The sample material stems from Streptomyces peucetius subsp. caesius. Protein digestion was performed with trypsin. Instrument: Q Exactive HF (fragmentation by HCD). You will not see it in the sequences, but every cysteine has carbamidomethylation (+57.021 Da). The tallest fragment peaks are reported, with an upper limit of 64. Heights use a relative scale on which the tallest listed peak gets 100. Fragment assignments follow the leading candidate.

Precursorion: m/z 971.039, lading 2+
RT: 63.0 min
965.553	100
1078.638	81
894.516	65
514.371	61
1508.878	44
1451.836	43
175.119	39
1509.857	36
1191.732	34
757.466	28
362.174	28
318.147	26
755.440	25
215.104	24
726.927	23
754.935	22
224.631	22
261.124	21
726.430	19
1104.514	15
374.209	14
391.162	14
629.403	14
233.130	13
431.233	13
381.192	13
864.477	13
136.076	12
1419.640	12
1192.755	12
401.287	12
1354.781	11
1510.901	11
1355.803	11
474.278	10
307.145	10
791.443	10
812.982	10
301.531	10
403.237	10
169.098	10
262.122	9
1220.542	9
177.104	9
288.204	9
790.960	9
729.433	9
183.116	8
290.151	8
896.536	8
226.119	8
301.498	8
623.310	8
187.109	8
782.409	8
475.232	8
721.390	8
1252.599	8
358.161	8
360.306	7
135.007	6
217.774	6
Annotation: [(175.119, "y1 +R"), (288.204, "y2 +I"), (401.287, "y3 +L"), (514.371, "y4 +L"), (629.403, "y5 +D"), (757.466, "y6 +Q"), (894.516, "y7 +H"), (965.553, "y8 +A"), (1078.638, "y9 +L"), (1191.732, "y10 +L"), (1354.781, "y11 +Y"), (1451.836, "y12 +P"), (726.430, "y12(2+)"), (1508.878, "y13 +G"), (754.935, "y13(2+)"), (215.104, "b2 +VD"), (362.174, "b3 +F"), (474.278, "y8-H2O(2+)"), (187.109, "a2"), (226.119, "int(AGP)"), (233.130, "int(PY-CO)"), (261.124, "int(PY)"), (318.147, "int(GPY)"), (374.209, "int(PYL)"), (391.162, "int(DFAG)"), (431.233, "int(GPYL)"), (136.076, "imm. Y"), (726.927, "y12(2+) isotope"), (755.440, "y13(2+) isotope")]
Candidate sequences:
- VDFAGPYLLAHQDLLIR [0.99]
Monoisotopic mass: 1940.0520 Da; Share of listed intensity explained: 70%; Bonds covered: 15 of 16; Protein: Glutamate ABC transporter substrate-binding protein (OGH68_27325, A0ABY6ICR7)